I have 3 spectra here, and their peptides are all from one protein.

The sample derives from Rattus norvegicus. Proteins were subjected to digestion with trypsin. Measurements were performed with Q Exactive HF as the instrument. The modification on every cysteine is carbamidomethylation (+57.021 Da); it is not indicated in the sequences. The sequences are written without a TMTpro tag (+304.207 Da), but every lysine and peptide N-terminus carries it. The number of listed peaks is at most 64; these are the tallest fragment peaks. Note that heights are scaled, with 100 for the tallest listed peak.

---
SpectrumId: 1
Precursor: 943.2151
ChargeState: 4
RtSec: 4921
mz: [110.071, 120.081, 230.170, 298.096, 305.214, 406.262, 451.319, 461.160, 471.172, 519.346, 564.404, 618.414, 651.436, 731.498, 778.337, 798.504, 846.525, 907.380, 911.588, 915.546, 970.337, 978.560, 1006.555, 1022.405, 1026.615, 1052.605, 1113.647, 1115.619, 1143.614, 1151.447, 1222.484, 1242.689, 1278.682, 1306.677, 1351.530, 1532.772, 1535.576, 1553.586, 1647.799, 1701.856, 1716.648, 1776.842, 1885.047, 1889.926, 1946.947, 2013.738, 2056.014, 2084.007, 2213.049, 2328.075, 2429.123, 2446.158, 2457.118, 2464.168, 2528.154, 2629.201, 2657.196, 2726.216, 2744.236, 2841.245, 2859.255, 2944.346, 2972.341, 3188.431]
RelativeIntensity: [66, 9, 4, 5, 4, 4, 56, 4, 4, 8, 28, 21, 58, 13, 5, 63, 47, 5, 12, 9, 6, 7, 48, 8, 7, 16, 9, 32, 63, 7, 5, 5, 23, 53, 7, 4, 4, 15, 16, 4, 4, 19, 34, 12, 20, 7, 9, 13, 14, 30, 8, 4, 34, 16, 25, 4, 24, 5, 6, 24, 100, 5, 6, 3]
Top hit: TLVLDCHYPEDEIGHEDEAESDIFSIK
Certainty: firm
Annotation: Imm-H 110.071, Imm-F 120.081, CH internal 298.096, tag ion 305.214, b1 406.262, y1 451.319, CHY internal 461.160, PEDE internal 471.172, b2 519.346, y2 564.404, b3 618.414, y3 651.436, b4 731.498, y4 798.504, b5 846.525, y5 911.588, a6 978.560, b6 1006.555, y6 1026.615, y7 1113.647, a7 1115.619, b7 1143.614, y8 1242.689, a8 1278.682, b8 1306.677, b10 1532.772, b11 1647.799, b12 1776.842, b13 1889.926, b14 1946.947, a15 2056.014, b15 2084.007, b16 2213.049, b17 2328.075, a18 2429.123, y19-18 2446.158, b18 2457.118, y19 2464.168, b19 2528.154, a20 2629.201, b20 2657.196, b21-18 2726.216, b21 2744.236, b22-18 2841.245, b22 2859.255, a23 2944.346, b23 2972.341, b25-18 3188.431

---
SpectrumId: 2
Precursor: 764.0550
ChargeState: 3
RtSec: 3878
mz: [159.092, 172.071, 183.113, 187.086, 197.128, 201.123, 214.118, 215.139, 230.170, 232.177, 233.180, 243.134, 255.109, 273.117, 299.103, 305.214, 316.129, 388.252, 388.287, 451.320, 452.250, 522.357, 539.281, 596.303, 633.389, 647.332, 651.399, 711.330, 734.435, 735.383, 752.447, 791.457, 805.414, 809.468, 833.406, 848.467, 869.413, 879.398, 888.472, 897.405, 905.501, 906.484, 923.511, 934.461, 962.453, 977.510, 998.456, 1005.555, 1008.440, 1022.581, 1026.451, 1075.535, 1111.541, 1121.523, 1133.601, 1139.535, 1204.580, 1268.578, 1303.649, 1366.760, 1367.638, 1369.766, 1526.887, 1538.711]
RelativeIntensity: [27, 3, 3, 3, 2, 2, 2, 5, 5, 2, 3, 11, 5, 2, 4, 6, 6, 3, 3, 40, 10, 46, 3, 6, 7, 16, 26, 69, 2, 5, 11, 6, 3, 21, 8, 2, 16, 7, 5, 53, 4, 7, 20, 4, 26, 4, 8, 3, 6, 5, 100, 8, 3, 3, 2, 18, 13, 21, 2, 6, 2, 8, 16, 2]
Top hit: M[Oxidation]SGDWELEVNGTEAK
Certainty: firm
Annotation: Imm-W 159.092, NG internal 172.071, VN internal 214.118, EL-28 internal 215.139, EL internal 243.134, NGT-18 internal 255.109, NGT internal 273.117, tag ion 305.214, WE internal 316.129, y1 451.320, b1 452.250, y2 522.357, b2 539.281, b3 596.303, y3-18 633.389, b4-64 647.332, y3 651.399, b4 711.330, y4-18 734.435, y4 752.447, y5-18 791.457, y5 809.468, b5-64 833.406, a5 869.413, b5-18 879.398, b5 897.405, y6-18 905.501, y6-17 906.484, y6 923.511, b6-64 962.453, a6 998.456, y7-17 1005.555, b6-18 1008.440, y7 1022.581, b6 1026.451, b7-64 1075.535, a7 1111.541, b7-18 1121.523, y8-18 1133.601, b7 1139.535, b8-64 1204.580, b8 1268.578, b9-64 1303.649, b9 1367.638, b11 1538.711

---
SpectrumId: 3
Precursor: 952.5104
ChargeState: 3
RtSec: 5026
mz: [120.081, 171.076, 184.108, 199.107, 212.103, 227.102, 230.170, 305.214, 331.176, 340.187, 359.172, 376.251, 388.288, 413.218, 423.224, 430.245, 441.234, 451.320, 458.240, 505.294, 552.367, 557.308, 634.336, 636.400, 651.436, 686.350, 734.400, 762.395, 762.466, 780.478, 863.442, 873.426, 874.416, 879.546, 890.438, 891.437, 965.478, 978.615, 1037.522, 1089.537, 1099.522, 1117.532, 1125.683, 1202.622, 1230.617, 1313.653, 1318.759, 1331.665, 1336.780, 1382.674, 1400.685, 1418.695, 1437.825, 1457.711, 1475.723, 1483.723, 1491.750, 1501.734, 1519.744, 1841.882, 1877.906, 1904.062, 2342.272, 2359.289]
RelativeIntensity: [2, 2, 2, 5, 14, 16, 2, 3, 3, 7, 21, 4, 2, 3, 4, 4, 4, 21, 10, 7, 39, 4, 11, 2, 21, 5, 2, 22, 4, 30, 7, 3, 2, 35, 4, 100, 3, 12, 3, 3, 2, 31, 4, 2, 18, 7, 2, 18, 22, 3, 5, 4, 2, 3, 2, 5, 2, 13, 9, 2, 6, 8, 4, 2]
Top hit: AEEQEPELTSTPNFVVEVTK
Certainty: firm
Annotation: Imm-F 120.081, PN-28 internal 184.108, TP internal 199.107, PN internal 212.103, EP internal 227.102, tag ion 305.214, PEL internal 340.187, PNF internal 359.172, b1 376.251, PELT internal 441.234, y1 451.320, PNFV internal 458.240, b2 505.294, y2 552.367, PNFVV internal 557.308, b3 634.336, y3 651.436, PNFVVE internal 686.350, a4 734.400, b4 762.395, y4-18 762.466, y4 780.478, a5 863.442, b5-18 873.426, b5-17 874.416, y5 879.546, b5 891.437, y6 978.615, a7 1089.537, b7-18 1099.522, b7 1117.532, y7 1125.683, a8 1202.622, b8 1230.617, b9-18 1313.653, y9-18 1318.759, b9 1331.665, y9 1336.780, b10-18 1400.685, b10 1418.695, y10 1437.825, a11 1491.750, b11-18 1501.734, b11 1519.744, b14 1877.906

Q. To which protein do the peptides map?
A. Complement component 1 Q subcomponent-binding protein, mitochondrial (C1qbp, O35796).

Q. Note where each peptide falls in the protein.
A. MSGDWELEVNGTEAK (103-117), AEEQEPELTSTPNFVVEVTK (153-172), TLVLDCHYPEDEIGHEDEAESDIFSIK (178-204).

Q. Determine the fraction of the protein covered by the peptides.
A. That is 62 of 279 residues, so 22%.